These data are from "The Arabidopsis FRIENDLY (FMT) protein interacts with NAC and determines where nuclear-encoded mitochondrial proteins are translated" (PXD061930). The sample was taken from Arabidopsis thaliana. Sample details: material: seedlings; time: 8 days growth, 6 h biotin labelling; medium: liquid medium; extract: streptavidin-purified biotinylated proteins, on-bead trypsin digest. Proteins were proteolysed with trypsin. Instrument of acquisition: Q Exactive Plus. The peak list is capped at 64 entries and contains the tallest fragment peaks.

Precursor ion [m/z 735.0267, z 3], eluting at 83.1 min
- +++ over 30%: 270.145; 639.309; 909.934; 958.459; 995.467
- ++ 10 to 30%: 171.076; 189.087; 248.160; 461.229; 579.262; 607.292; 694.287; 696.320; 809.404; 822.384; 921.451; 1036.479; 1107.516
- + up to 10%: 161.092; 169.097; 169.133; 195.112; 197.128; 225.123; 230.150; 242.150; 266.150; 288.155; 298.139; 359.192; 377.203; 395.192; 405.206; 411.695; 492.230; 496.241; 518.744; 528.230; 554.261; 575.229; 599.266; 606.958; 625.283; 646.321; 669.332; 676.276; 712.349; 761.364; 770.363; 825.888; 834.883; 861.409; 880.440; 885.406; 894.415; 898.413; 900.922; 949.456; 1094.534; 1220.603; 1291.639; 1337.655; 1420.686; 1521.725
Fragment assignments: 248.160 = y2, 377.203 = y3, 492.230 = y4, 579.262 = y5, 694.287 = y6, 822.384 = y7, 411.695 = y7^2+, 921.451 = y8, 461.229 = y8^2+, 1036.479 = y9, 518.744 = y9^2+, 1107.516 = y10, 554.261 = y10^2+, 1220.603 = y11, 1291.639 = y12, 646.321 = y12^2+, 1420.686 = y13, 1521.725 = y14, 761.364 = y14^2+, 825.888 = y15^2+, 861.409 = y16^2+, 909.934 = y17^2+, 958.459 = y18^2+, 639.309 = y18^3+, 189.087 = b2, 288.155 = b3, 230.150 = y2-H2O, 359.192 = y3-H2O, 676.276 = y6-H2O, 900.922 = y17-H2O^2+, 949.456 = y18-H2O^2+, 171.076 = b2-H2O, 270.145 = b3-H2O, 894.415 = b9-H2O, 161.092 = a2, 169.097 = internal-PA, 169.133 = internal-VP-CO, 195.112 = internal-PP, 197.128 = internal-VP, 266.150 = internal-PPA, 298.139 = internal-PAE, 395.192 = internal-PPAE, 496.241 = internal-PPAET, 528.230 = internal-PAETE, 599.266 = internal-PAETEA, 625.283 = internal-PPAETE
Candidates, best first: {"STVPPAETEAIADVKDSDETK": 0.99}
Monoisotopic mass: 2202.0540 Da
Mass error: +2.0 ppm
Backbone bonds with an ion: 18 of 20
Specificity: one end was not made by the enzyme
Order taken from the database: S1-T2, T20-K21